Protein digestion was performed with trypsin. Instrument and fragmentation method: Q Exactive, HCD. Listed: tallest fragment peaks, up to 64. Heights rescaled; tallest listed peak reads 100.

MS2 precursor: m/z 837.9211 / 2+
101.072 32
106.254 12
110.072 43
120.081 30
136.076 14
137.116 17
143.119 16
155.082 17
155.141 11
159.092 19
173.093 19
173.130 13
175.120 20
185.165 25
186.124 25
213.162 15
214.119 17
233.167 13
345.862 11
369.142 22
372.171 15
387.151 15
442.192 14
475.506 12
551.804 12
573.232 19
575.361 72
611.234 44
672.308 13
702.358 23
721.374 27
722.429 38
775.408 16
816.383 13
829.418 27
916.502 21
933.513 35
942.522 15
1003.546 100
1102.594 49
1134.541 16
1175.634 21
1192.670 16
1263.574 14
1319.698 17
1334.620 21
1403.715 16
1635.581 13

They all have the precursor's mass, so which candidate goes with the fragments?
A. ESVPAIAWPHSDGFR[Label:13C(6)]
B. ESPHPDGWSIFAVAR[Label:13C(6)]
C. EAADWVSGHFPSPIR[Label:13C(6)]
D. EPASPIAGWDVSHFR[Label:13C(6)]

Answer: C
Count the b and y ions that match: 0 for A, 0 for B, 11 for C and 0 for D.

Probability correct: 0.99
Ions assigned:
ion	m/z
immonium H	110.072
immonium F	120.081
immonium W	159.092
a2	173.093
b4-H2O	369.142
b4	387.151
y10²⁺	551.804
b5	573.232
y5	575.361
b6	672.308
y12²⁺	702.358
y6	722.429
prec-NH3²⁺	829.418
y8	916.502
y9	1003.546
y10	1102.594
y12	1403.715